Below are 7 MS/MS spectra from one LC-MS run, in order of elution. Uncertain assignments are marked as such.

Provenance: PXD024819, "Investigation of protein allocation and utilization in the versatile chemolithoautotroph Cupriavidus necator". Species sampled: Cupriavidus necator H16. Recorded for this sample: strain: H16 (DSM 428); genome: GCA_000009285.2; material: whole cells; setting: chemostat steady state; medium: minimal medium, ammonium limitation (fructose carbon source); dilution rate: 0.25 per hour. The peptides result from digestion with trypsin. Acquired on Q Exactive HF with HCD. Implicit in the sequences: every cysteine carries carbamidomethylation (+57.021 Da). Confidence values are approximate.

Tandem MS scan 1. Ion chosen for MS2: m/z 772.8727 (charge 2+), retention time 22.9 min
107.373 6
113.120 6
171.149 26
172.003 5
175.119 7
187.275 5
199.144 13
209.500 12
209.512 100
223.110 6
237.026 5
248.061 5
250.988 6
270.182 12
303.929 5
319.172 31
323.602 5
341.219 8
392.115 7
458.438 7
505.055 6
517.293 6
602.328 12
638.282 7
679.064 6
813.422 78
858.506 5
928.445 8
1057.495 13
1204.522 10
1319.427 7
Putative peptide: VVAAM(+15.99)EDPNPSVSGR - 0.99
Monoisotopic mass: 1543.7301 Da
What each peak is: 175.12 [y1] | 319.17 [y3] | 602.33 [y6] | 813.42 [y8] | 928.45 [y9] | 1057.50 [y10] | 1204.52 [y11] | 638.28 [y12++] | 199.14 [b2] | 270.18 [b3] | 341.22 [b4] | 171.15 [a2] | 392.12 [internal M(+15.99)ED]

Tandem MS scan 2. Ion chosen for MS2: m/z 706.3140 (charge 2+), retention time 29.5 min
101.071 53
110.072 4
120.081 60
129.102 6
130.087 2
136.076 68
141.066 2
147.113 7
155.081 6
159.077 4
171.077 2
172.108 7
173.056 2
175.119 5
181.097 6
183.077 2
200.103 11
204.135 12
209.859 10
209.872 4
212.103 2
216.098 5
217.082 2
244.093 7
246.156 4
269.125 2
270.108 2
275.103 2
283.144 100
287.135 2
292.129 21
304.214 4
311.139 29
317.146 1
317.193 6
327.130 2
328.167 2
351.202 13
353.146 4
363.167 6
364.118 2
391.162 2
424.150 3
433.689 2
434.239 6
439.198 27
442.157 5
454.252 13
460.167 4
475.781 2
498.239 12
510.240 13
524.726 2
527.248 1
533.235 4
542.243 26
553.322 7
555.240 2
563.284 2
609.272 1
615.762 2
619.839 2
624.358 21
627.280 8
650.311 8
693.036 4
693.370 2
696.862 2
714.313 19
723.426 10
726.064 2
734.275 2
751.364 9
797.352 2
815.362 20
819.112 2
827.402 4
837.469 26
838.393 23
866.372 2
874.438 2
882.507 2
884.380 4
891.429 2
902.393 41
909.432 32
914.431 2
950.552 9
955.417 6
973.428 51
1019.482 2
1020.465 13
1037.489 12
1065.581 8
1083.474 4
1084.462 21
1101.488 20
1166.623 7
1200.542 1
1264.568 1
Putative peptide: FYQASTSEM(+15.99)FGK - 0.99
Monoisotopic mass: 1410.6126 Da
What each peak is: 147.11 [y1] | 204.14 [y2] | 351.20 [y3] | 498.24 [y4] | 627.28 [y5] | 714.31 [y6] | 815.36 [y7] | 902.39 [y8] | 973.43 [y9] | 1101.49 [y10] | 311.14 [b2] | 439.20 [b3] | 510.24 [b4] | 129.10 [y1-H2O] | 130.09 [y1-NH3] | 434.24 [y4-CH4SO] | 563.28 [y5-CH4SO] | 609.27 [y5-H2O] | 650.31 [y6-CH4SO] | 751.36 [y7-CH4SO] | 797.35 [y7-H2O] | 838.39 [y8-CH4SO] | 884.38 [y8-H2O] | 909.43 [y9-CH4SO] | 955.42 [y9-H2O] | 1037.49 [y10-CH4SO] | 1083.47 [y10-H2O] | 1084.46 [y10-NH3] | 542.24 [y10-H2O++] | 283.14 [a2] | 141.07 [internal AS-H2O] | 159.08 [internal AS] | 172.11 [internal QA-CO] | 200.10 [internal QA] | 217.08 [internal SE] | 269.13 [internal QAS-H2O] | 287.14 [internal QAS] | 292.13 [internal YQ] | 363.17 [internal YQA] | 364.12 [internal SEM(+15.99)] | 101.07 [Q immonium] | 120.08 [F immonium] | 136.08 [Y immonium]

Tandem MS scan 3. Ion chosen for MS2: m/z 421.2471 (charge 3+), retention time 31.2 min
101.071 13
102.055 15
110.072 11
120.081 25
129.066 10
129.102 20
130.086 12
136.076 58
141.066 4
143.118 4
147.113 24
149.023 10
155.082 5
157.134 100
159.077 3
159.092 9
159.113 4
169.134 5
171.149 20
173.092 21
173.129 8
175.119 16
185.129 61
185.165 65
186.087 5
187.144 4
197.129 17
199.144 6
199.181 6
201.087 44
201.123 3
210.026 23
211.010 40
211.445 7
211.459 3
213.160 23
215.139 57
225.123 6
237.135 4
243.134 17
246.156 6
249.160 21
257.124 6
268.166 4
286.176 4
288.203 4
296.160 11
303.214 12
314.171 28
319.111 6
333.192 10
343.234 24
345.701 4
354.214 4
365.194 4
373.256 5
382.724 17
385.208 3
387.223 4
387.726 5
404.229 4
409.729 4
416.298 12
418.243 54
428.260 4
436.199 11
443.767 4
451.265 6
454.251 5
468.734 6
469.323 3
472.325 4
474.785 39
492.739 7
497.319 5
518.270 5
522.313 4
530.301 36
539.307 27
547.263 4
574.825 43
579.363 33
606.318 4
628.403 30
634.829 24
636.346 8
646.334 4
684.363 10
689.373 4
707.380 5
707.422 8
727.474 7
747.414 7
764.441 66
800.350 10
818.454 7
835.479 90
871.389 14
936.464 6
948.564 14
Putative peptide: LAEIAGQYLRK - 0.50; IAEIAGQYLRK - 0.50
What each peak is under the best match: 147.11 [y1] | 303.21 [y2] | 416.30 [y3] | 579.36 [y4] | 707.42 [y5] | 354.21 [y5++] | 764.44 [y6] | 382.72 [y6++] | 835.48 [y7] | 418.24 [y7++] | 948.56 [y8] | 474.79 [y8++] | 539.31 [y9++] | 574.83 [y10++] | 185.13 [b2] | 314.17 [b3] | 129.10 [y1-H2O] | 130.09 [y1-NH3] | 345.70 [y5-NH3++] | 747.41 [y6-NH3] | 818.45 [y7-NH3] | 409.73 [y7-NH3++] | 530.30 [y9-H2O++] | 296.16 [b3-H2O] | 157.13 [a2] | 286.18 [a3] | 129.07 [internal AG] | 173.09 [internal AE-CO] | 186.09 [internal GQ] | 201.09 [internal AE] | 215.14 [internal EI-CO] | 225.12 [internal EI-H2O] | 243.13 [internal EI] | 257.12 [internal AGQ] | 385.21 [internal AEIA] | 101.07 [Q immonium] | 102.06 [E immonium] | 136.08 [Y immonium]

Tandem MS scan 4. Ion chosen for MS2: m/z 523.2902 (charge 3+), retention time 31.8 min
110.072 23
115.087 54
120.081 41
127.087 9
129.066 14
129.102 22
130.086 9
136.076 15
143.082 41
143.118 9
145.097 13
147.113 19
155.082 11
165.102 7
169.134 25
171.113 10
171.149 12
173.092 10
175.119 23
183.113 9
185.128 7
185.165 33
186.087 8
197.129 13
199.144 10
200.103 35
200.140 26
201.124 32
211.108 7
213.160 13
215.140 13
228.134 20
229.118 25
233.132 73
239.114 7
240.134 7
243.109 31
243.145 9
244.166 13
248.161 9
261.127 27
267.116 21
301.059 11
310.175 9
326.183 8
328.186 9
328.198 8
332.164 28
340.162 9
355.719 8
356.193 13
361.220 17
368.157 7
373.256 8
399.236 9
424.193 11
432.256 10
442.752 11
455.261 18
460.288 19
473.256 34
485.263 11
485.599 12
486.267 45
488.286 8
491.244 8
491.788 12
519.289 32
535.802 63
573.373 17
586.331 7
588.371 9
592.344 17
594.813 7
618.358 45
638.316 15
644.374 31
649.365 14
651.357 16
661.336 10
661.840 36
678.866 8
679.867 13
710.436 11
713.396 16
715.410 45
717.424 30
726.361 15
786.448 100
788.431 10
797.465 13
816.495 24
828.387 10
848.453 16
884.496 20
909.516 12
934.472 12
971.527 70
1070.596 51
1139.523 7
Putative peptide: AAGANIVSSSHLVSVR - 0.99
Monoisotopic mass: 1566.8478 Da
What each peak is: 175.12 [y1] | 361.22 [y3] | 460.29 [y4] | 573.37 [y5] | 710.44 [y6] | 355.72 [y6++] | 797.47 [y7] | 399.24 [y7++] | 884.50 [y8] | 442.75 [y8++] | 971.53 [y9] | 486.27 [y9++] | 1070.60 [y10] | 535.80 [y10++] | 592.34 [y11++] | 649.37 [y12++] | 713.40 [y14++] | 143.08 [b2] | 200.10 [b3] | 368.16 [b5-NH3] | 115.09 [a2] | 243.11 [internal GAN] | 356.19 [internal GANI] | 110.07 [H immonium]
Probably co-isolated: M(+15.99)IAAGVDVVR (2+), giving 261.13 [b2] | 332.16 [b3] | 373.26 [y3] | 488.29 [y4] | 644.37 [y6] | 715.41 [y7] | 786.45 [y8]

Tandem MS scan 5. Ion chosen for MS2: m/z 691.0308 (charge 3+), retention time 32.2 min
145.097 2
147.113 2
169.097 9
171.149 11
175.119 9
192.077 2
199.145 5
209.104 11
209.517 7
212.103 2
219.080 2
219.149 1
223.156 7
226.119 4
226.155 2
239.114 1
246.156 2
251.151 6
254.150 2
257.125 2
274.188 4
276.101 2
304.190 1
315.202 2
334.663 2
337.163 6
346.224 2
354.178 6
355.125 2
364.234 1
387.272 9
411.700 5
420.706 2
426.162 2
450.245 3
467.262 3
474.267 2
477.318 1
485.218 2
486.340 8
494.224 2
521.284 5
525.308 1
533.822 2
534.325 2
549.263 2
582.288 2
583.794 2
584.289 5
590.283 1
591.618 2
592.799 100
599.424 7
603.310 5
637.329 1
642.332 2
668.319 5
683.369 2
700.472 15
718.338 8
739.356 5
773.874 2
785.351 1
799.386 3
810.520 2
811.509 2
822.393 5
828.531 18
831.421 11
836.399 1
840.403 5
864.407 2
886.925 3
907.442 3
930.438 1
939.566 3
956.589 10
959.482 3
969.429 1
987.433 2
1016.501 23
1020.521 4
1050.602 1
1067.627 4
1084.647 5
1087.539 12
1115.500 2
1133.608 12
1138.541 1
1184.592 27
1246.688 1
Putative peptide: AHQLAM(+15.99)ATM(+15.99)QQQTLVIVR - 0.99
Monoisotopic mass: 2070.0714 Da
What each peak is: 175.12 [y1] | 274.19 [y2] | 387.27 [y3] | 486.34 [y4] | 599.42 [y5] | 700.47 [y6] | 828.53 [y7] | 956.59 [y8] | 1084.65 [y9] | 209.10 [b2] | 337.16 [b3] | 450.25 [b4] | 521.28 [b5] | 668.32 [b6] | 334.66 [b6++] | 739.36 [b7] | 840.40 [b8] | 420.71 [b8++] | 987.43 [b9] | 494.22 [b9++] | 1115.50 [b10] | 810.52 [y7-H2O] | 811.51 [y7-NH3] | 939.57 [y8-NH3] | 1067.63 [y9-NH3] | 533.82 [y9-H2O++] | 822.39 [b8-H2O] | 411.70 [b8-H2O++] | 969.43 [b9-H2O] | 485.22 [b9-H2O++] | 534.33 [y9-H2O++ isotope]

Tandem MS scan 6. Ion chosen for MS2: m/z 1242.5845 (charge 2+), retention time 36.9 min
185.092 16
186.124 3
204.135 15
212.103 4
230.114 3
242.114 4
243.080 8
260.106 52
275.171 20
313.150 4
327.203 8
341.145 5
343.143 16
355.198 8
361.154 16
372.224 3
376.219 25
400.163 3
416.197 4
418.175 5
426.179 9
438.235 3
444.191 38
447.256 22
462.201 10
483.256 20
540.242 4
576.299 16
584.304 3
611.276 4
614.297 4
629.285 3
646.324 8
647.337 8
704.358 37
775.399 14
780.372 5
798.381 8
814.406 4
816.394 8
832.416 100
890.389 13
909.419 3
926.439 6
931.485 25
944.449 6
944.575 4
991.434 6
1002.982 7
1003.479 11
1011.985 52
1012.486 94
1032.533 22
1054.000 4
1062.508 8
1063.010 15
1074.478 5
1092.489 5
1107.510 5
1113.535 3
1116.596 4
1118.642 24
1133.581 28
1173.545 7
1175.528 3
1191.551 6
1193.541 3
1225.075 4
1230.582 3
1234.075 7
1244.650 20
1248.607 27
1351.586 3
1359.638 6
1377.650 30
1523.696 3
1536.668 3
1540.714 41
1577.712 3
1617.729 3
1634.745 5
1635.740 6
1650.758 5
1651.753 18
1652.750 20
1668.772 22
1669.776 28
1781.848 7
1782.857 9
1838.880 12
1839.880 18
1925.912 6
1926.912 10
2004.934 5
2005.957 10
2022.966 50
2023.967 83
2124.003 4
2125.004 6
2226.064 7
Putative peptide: MQTTPSGLQYEDTTVGAGAEATAGK - 0.99
Monoisotopic mass: 2483.1486 Da
What each peak is: 204.14 [y2] | 275.17 [y3] | 376.22 [y4] | 447.26 [y5] | 576.30 [y6] | 647.34 [y7] | 704.36 [y8] | 775.40 [y9] | 832.42 [y10] | 931.49 [y11] | 1032.53 [y12] | 1133.58 [y13] | 1248.61 [y14] | 1377.65 [y15] | 1540.71 [y16] | 1668.77 [y17] | 1781.85 [y18] | 1838.88 [y19] | 1925.91 [y20] | 2022.97 [y21] | 1011.99 [y21++] | 2124.00 [y22] | 1062.51 [y22++] | 260.11 [b2] | 361.15 [b3] | 462.20 [b4] | 816.39 [b8] | 944.45 [b9] | 1107.51 [b10] | 1351.59 [b12] | 1652.75 [b15] | 186.12 [y2-H2O] | 814.41 [y10-H2O] | 1359.64 [y15-H2O] | 1523.70 [y16-NH3] | 1650.76 [y17-H2O] | 1651.75 [y17-NH3] | 1002.98 [y21-H2O++] | 1003.48 [y21-NH3++] | 1054.00 [y22-NH3++] | 243.08 [b2-NH3] | 343.14 [b3-H2O] | 444.19 [b4-H2O] | 798.38 [b8-H2O] | 926.44 [b9-H2O] | 1634.75 [b15-H2O] | 1234.08 [p-NH3++] | 185.09 [internal PS] | 212.10 [internal QT-H2O] | 230.11 [internal QT] | 242.11 [internal PSG] | 355.20 [internal PSGL] | 483.26 [internal PSGLQ] | 646.32 [internal PSGLQY] | 1012.49 [y21++ isotope] | 1063.01 [y22++ isotope] | 1635.74 [b15-H2O isotope] | 1669.78 [y17 isotope] | 1782.86 [y18 isotope] | 1839.88 [y19 isotope] | 1926.91 [y20 isotope] | 2023.97 [y21 isotope] | 2125.00 [y22 isotope]

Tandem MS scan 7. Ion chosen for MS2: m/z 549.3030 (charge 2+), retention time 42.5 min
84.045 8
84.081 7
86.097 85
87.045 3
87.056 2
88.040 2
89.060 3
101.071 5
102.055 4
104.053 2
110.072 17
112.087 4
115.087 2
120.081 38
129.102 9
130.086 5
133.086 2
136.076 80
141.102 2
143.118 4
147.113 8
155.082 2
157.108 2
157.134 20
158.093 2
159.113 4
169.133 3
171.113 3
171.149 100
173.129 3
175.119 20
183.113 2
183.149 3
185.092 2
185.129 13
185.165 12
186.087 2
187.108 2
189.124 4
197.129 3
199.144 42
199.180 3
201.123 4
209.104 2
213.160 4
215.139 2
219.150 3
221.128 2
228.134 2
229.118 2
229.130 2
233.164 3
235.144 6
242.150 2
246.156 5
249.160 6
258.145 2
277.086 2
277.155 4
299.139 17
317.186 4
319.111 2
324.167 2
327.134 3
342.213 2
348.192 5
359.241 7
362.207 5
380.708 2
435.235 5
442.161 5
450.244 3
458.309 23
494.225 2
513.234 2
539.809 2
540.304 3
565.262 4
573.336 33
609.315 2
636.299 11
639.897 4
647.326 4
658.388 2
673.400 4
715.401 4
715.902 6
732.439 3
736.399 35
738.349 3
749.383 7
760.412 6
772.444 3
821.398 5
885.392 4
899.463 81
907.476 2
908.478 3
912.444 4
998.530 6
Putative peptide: VVYYDVLAR - 0.99
Monoisotopic mass: 1096.5917 Da
What each peak is: 175.12 [y1] | 246.16 [y2] | 359.24 [y3] | 458.31 [y4] | 573.34 [y5] | 736.40 [y6] | 899.46 [y7] | 998.53 [y8] | 199.14 [b2] | 362.21 [b3] | 157.11 [y1-H2O] | 158.09 [y1-NH3] | 229.13 [y2-NH3] | 342.21 [y3-NH3] | 171.15 [a2] | 157.13 [internal LA-CO] | 185.13 [internal LA] | 185.17 [internal VL-CO] | 213.16 [internal VL] | 299.14 [internal YY-CO] | 327.13 [internal YY] | 442.16 [internal YYD] | 86.10 [L/I immonium] | 88.04 [D immonium] | 112.09 [R-NH3 immonium] | 136.08 [Y immonium]